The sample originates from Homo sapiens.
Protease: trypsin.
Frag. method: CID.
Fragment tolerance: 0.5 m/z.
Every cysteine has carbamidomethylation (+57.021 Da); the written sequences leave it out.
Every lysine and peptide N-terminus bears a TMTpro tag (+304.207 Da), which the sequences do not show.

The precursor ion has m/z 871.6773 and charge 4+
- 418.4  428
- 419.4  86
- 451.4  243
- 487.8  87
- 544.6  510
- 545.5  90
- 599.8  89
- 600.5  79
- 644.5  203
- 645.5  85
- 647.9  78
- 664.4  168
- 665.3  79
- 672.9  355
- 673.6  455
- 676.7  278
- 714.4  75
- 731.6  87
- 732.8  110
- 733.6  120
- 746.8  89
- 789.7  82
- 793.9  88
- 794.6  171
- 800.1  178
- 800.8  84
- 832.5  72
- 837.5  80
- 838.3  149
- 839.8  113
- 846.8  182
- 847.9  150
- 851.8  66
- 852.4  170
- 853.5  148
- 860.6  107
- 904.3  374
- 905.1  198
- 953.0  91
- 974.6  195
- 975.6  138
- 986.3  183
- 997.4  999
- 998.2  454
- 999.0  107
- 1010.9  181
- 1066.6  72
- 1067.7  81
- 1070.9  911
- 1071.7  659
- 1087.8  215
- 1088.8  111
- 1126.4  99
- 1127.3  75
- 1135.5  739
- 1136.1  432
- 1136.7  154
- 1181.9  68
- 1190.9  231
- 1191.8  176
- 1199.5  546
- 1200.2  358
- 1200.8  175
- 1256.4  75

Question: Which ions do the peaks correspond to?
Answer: 647.9 (y11++), 789.7 (y14++ +LIG), 846.8 (y15++ +N), 904.3 (y16++ +D), 997.4 (y17++ +W), 1070.9 (y18++ +F), 1135.5 (y19++ +E), 1199.5 (y20++ +Q), 800.1 (y20+++), 418.4 (b1+ +L), 644.5 (b3+ +PE), 731.6 (b4+ +S), 860.6 (b5+ +E), 974.6 (b6+ +N), 1087.8 (b7+ +L), 544.6 (b7++), 672.9 (b9++ +QE), 1010.9 (b14++), 832.5 (a5+), 837.5 (y15-H2O++ or y21+++), 419.4 (b1+ iso1), 645.5 (b3+ iso1), 975.6 (b6+ iso1), 1088.8 (b7+ iso1)

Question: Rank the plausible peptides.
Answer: LPESENLQEFWDNLIGGVDM[Oxidation]VTDDDRR
Estimated confidence: near certain, 99%